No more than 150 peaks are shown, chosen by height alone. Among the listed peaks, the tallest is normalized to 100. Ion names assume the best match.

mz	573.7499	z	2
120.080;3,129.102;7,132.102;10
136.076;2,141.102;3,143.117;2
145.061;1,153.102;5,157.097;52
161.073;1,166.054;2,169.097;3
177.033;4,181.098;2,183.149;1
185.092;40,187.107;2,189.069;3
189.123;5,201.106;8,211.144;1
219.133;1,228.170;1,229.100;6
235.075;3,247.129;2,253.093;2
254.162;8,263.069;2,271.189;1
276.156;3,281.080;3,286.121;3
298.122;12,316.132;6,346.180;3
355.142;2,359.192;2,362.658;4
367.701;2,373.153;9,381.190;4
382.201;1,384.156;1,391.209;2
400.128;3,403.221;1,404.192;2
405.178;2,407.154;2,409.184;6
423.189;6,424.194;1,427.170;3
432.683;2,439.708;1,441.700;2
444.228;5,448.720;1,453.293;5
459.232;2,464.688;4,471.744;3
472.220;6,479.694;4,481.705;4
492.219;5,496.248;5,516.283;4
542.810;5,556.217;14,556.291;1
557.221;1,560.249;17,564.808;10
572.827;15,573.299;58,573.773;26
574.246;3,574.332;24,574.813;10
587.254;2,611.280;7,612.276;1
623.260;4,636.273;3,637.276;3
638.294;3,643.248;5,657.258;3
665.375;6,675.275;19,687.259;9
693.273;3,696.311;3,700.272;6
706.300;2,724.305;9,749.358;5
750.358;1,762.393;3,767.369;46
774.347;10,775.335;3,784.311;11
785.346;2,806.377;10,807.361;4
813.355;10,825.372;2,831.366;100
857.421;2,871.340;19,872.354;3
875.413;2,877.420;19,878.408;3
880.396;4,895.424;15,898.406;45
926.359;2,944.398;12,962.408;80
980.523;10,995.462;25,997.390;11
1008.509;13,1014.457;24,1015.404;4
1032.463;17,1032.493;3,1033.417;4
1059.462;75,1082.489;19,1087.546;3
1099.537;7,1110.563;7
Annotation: y1 (132.102); y2 (189.123); y3 (276.156); y4 (423.189); y5 (560.249); y6 (675.275); y7 (774.347); y8 (831.366); y9 (962.408); y9^2+ (481.705); y10 (1059.462); b2 (185.092); b3 (316.132); b4 (373.153); b5 (472.220); b6 (587.254); b7 (724.305); b7^2+ (362.658); b8 (871.340); b9^2+ (479.694); b10 (1015.404); y4-CH4SO (359.192); y4-H2O (405.178); y5-CH4SO (496.248); y6-CH4SO (611.280); y6-H2O (657.258); y8-CH4SO (767.369); y8-H2O (813.355); y9-CH4SO (898.406); y9-H2O (944.398); y10-CH4SO (995.462); b3-H2O (298.122); b4-H2O (355.142); b7-H2O (706.300); b8-H2O^2+ (427.170); b10-H2O (997.390); a2 (157.097); a5 (444.228); a7 (696.311); internal SG (145.061); internal MG-CO (161.073); internal MG (189.069); internal PM-CO (201.106); internal PM (229.100); internal M[Oxidation]S (235.075); internal DH (253.093); internal PMG (286.121); internal DHM[Oxidation] (400.128); internal GVDH (409.184); internal PMGVDH (637.276); y4 isotope (424.194)
Sequences that fit:
* SPMGVDHM[Oxidation]SGL [99%]
PTMs: oxidation on M8
Formula: C46H75N13O17S2
Precursor error: +0.6 ppm
Explained intensity: 59%
Protein match: ELAV-like protein 1 (ELAVL1, Q15717)
Position in protein: 221-231
Neutral mass: 1145.485 Da

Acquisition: Sample: Homo sapiens. Recorded for this sample: strain: C1R.B*07:02; material: B-lymphoblastoid cells; genotype: transfected with HLA-B*07:02; treatment: uninfected; extract: HLA class I peptides immunopurified with W6/32 antibody; fraction: pool 7. Digestion enzyme: none used. Spectra from Q Exactive.